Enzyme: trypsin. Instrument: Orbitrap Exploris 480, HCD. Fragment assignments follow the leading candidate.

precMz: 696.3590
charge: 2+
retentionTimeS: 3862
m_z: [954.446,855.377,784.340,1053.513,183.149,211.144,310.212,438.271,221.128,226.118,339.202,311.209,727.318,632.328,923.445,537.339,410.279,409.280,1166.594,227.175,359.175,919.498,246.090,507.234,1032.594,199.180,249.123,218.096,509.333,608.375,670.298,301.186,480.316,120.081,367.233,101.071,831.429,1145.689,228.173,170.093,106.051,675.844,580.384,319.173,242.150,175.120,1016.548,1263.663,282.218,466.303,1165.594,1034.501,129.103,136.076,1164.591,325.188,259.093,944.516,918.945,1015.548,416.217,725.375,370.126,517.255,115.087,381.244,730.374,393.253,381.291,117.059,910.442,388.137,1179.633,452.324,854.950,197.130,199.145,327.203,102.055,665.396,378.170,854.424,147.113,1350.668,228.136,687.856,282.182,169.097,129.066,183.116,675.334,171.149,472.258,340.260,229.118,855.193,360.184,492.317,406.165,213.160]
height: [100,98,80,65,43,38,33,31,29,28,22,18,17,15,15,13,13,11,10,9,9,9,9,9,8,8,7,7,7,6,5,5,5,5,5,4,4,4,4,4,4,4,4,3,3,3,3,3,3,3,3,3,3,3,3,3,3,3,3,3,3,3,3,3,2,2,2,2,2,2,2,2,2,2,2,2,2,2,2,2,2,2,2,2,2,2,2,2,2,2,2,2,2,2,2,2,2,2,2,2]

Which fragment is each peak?
175.120 -> y1, 319.173 -> y3, 507.234 -> y5, 670.298 -> y6, 727.318 -> y7, 784.340 -> y8, 855.377 -> y9, 954.446 -> y10, 1053.513 -> y11, 1166.594 -> y12, 632.328 -> y13²⁺, 129.066 -> b2, 226.118 -> b3, 339.202 -> b4, 438.271 -> b5, 537.339 -> b6, 608.375 -> b7, 665.396 -> b8, 101.071 -> a2, 311.209 -> a4, 410.279 -> a5, 580.384 -> a7, 169.097 -> AP internal, 171.149 -> VV-CO internal, 183.149 -> PI-CO internal, 199.145 -> VV internal, 211.144 -> PI internal, 213.160 -> IV internal, 228.136 -> VAG internal, 246.090 -> GMG internal, 282.182 -> API internal, 310.212 -> PIV internal, 327.203 -> VVAG internal, 409.280 -> PIVV internal, 480.316 -> PIVVA internal, 136.076 -> immonium Y

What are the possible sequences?
GAPIVVAGGYGMGSR (very high, 99%)

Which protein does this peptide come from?
Acryloyl-CoA reductase electron transfer subunit beta (acrA, A0A6N2VKM1, Bacteroides intestinalis), residues 218 to 232 (not unique: other genes encoding it, 4).